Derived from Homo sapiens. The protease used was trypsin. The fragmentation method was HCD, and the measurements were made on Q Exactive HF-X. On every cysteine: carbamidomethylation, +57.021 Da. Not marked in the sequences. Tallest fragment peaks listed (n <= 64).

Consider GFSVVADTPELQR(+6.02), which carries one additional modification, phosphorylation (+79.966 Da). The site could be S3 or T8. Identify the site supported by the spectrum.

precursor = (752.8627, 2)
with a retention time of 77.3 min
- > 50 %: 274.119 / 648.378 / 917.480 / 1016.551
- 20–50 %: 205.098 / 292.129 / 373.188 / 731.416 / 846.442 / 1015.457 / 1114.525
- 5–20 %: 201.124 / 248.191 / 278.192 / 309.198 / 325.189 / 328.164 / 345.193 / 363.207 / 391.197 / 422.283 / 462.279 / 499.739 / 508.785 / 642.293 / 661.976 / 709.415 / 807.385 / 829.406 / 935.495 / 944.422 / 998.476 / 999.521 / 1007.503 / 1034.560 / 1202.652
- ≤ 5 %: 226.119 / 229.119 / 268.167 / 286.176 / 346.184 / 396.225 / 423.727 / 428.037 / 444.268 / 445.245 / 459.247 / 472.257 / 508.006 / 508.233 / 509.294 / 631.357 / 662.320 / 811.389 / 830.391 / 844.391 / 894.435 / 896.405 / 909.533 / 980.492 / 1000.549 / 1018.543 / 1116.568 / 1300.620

So it is T8: GFSVVADT(+79.97)PELQR(+6.02). T8 accounts for b3 at 292.129, y8 at 1015.457 and y9 at 1114.525, which S3 cannot do.

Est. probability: 0.99
Peak identities: 309.198 = y2 | 422.283 = y3 | 648.378 = y5 | 944.422 = y7 | 1015.457 = y8 | 508.233 = y8^2 | 1114.525 = y9 | 1300.620 = y11 | 205.098 = b2 | 292.129 = b3 | 391.197 = b4 | 631.357 = y5-NH3 | 731.416 = y6-H3PO4 | 811.389 = y6-H2O | 846.442 = y7-H3PO4 | 423.727 = y7-H3PO4^2 | 917.480 = y8-H3PO4 | 459.247 = y8-H3PO4^2 | 1016.551 = y9-H3PO4 | 1202.652 = y11-H3PO4 | 274.119 = b3-H2O | 373.188 = b4-H2O | 472.257 = b5-H2O | 268.167 = int(SVV-H2O) | 286.176 = int(SVV)